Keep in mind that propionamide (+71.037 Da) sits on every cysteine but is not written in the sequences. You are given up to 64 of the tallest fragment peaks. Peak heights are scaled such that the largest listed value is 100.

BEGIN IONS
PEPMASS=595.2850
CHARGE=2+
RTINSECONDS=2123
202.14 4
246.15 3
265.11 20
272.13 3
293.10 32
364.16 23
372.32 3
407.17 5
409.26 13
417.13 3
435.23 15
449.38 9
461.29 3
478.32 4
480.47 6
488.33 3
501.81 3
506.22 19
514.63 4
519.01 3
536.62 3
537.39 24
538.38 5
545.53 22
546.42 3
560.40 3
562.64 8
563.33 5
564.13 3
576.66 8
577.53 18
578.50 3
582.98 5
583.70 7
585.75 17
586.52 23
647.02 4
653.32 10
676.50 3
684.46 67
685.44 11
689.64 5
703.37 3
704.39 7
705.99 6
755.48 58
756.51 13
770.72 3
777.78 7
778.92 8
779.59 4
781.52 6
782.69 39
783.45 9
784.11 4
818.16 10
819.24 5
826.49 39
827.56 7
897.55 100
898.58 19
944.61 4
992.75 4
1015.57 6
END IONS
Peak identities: 246.15 -> y2 +AR, 409.26 -> y3 +Y, 537.39 -> y4 +Q, 684.46 -> y5 +F, 755.48 -> y6 +A, 826.49 -> y7 +A, 897.55 -> y8 +A, 449.38 -> y8 2+, 293.10 -> b2 +YE, 364.16 -> b3 +A, 435.23 -> b4 +A, 506.22 -> b5 +A, 653.32 -> b6 +F, 781.52 -> b7 +Q, 1015.57 -> b9 +YA, 417.13 -> b4-H2O, 488.33 -> b5-H2O, 265.11 -> a2, 407.17 -> a4, 586.52 -> prec-H2O 2+, 538.38 -> y4 isotope, 685.44 -> y5 isotope, 756.51 -> y6 isotope, 827.56 -> y7 isotope, 898.58 -> y8 isotope
Peptide: YEAAAFQYAR [secure, 99%]
Modifications: none; Calculated monoisotopic mass: 1188.5564 Da; Mass error: -0.8 ppm; Order not shown by the fragments: Y1-E2

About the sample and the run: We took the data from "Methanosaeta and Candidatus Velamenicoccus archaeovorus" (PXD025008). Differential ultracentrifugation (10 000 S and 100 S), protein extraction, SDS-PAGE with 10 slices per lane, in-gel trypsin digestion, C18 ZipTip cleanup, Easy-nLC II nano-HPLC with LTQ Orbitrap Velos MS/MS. Experimental condition: run type: fraction series; organism: Methanosaeta and Candidatus Velamenicoccus archaeovorus (enrichment culture); material: cells; medium: methanogenic medium with limonene as carbon source; extract: 10 000 S pellet (10kS cells); fraction: gel slice 04. Proteolysis was carried out with trypsin. Measured on LTQ Orbitrap Velos (CID). Fragment m/z values are accurate only to about 0.5.